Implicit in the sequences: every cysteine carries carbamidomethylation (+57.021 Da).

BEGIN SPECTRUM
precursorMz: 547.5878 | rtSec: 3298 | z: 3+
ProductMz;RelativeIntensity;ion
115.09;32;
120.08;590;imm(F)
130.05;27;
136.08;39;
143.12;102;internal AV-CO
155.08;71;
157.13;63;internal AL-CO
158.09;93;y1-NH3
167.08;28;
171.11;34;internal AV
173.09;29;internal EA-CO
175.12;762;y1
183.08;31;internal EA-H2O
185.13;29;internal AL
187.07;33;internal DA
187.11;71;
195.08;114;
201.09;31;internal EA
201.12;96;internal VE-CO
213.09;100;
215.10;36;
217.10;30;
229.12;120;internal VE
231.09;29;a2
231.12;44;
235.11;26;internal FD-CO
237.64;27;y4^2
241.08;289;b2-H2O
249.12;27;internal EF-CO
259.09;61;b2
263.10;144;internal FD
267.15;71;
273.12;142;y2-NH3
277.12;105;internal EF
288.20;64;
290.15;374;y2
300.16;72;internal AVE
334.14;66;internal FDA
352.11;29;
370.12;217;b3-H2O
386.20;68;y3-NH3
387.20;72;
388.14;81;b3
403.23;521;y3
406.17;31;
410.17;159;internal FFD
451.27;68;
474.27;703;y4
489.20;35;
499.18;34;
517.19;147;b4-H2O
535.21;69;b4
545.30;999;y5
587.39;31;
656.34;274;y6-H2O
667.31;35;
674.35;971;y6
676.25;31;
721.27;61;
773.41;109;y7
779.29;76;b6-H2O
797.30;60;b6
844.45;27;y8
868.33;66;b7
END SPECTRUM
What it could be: {"EEEFFDAVEAALDR": "99%"}
Theoretical neutral mass: 1639.7366 Da | Matched intensity: 87% | Backbone bonds with an ion: 11 of 13 | Protein match: Ceramide transfer protein (CERT1, Q9Y5P4)

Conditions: The sample under study is from Homo sapiens. Precursors were fragmented using HCD.